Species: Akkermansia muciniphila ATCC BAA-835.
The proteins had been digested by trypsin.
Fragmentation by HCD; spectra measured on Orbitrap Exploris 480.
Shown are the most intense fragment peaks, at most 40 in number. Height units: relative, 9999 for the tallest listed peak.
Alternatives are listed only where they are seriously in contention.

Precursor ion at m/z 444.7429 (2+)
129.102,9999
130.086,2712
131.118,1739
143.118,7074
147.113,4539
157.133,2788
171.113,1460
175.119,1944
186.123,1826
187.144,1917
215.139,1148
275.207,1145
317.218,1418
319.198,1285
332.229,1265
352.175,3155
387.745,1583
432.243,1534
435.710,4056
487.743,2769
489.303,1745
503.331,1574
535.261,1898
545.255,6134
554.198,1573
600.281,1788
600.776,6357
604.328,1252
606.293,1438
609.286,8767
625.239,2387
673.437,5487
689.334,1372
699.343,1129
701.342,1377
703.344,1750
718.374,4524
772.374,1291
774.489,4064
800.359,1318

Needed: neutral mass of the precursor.
887.471 Da, which is the difference m/z − 1.00728 multiplied by 2.

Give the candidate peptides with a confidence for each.
GLNDGLTAK, 0.99

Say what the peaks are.
147.113 y1; 319.198 y3; 489.303 y5; 604.328 y6; 718.374 y7; 171.113 b2; 129.102 y1-H2O; 130.086 y1-NH3; 701.342 y7-NH3; 143.118 a2

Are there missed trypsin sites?
There are none.